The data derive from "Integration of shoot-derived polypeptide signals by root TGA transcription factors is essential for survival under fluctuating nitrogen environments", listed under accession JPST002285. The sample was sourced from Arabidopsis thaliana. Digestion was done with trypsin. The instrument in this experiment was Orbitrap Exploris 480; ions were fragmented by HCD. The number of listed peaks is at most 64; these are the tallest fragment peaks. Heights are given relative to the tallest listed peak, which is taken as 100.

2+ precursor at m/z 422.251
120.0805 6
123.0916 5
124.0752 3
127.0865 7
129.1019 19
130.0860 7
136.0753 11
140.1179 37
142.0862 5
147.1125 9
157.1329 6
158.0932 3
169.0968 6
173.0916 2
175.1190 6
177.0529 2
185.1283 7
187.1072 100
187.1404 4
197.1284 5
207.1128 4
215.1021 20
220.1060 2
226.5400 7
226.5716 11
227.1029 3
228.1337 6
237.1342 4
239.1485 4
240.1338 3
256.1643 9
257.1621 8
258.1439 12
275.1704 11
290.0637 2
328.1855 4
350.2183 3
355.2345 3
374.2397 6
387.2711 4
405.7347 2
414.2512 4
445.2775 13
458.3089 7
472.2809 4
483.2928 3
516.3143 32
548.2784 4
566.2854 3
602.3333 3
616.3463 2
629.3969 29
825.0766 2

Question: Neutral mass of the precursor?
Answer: The m/z less the proton mass (1.00728), all multiplied by 2, is 842.487 Da.

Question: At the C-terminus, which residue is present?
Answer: That is lysine (K).

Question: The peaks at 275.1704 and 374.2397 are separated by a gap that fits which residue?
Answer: Delta = 99.0693; match: valine (V) (residue mass 99.0684).

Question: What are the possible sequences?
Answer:
1. DVIAAVQK, 99%

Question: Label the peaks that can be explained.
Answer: y1-H2O = 129.1019, y1-NH3 = 130.0860, y1 = 147.1125, IA-CO internal = 157.1329, IA internal = 185.1283, a2 = 187.1072, b2 = 215.1021, VQ internal = 228.1337, IAA internal = 256.1643, y2-H2O = 257.1621, y2-NH3 = 258.1439, y2 = 275.1704, b3 = 328.1855, VIAA internal = 355.2345, y3 = 374.2397, y4 = 445.2775, y5 = 516.3143, y6 = 629.3969